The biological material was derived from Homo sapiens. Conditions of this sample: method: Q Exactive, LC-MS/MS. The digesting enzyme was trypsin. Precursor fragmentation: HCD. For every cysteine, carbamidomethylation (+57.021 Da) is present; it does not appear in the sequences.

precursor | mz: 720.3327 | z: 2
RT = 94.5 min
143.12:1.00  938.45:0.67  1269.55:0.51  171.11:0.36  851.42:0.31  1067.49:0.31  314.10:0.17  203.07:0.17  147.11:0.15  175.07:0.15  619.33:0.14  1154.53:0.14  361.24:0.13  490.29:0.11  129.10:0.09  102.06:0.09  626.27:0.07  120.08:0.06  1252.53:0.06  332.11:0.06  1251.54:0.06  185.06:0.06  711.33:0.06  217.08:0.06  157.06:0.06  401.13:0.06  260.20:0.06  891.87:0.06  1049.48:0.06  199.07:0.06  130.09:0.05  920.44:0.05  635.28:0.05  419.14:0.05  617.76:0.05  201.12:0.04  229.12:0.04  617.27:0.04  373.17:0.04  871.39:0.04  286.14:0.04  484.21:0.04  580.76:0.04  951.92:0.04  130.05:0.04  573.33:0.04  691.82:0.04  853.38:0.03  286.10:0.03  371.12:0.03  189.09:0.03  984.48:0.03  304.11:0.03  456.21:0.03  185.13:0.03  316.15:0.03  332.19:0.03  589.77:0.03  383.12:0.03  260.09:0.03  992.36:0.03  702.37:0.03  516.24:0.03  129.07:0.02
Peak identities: y1 +K at 147.11 | y2 +L at 260.20 | y3 +T at 361.24 | y4 +E at 490.29 | y5 +E at 619.33 | y7 +MT at 851.42 | y8 +S at 938.45 | y9 +E at 1067.49 | y10 +S at 1154.53 | y11 +N[Deamidated] at 1269.55 | y11^2+ at 635.28 | y12^2+ +L at 691.82 | b2 +GL at 171.11 | b3 +N[Deamidated] at 286.14 | b4 +S at 373.17 | y1-H2O at 129.10 | y1-NH3 at 130.09 | y6-H2O at 702.37 | y8-H2O at 920.44 | y9-H2O at 1049.48 | y11-H2O at 1251.54 | y11-NH3 at 1252.53 | y11-H2O^2+ at 626.27 | b5-H2O at 484.21 | a2 at 143.12 | prec-H2O^2+ at 711.33 | N[Deamidated]S-CO internal at 175.07 | N[Deamidated]S-H2O internal at 185.06 | SE-CO internal at 189.09 | SE-H2O internal at 199.07 | LN[Deamidated]-CO internal at 201.12 | N[Deamidated]S internal at 203.07 | SE internal at 217.08 | LN[Deamidated] internal at 229.12 | SES-H2O internal at 286.10 | SES internal at 304.11 | N[Deamidated]SE-H2O internal at 314.10 | LN[Deamidated]S internal at 316.15 | N[Deamidated]SE internal at 332.11 | N[Deamidated]SES internal at 419.14 | immonium E at 102.06
Assignment: GLN[Deamidated]SESMTEETLK (99%)
Modifications: deamidation on N3 | Formula: C58H98N14O26S | Theoretical neutral mass: 1438.6497 Da | Precursor mass error: +0.8 ppm | Matched intensity: 87% | Backbone bonds with an ion: 11 of 12 | Precursor neutral mass: 1438.651 Da | Residues whose order the peaks leave open: M7-T8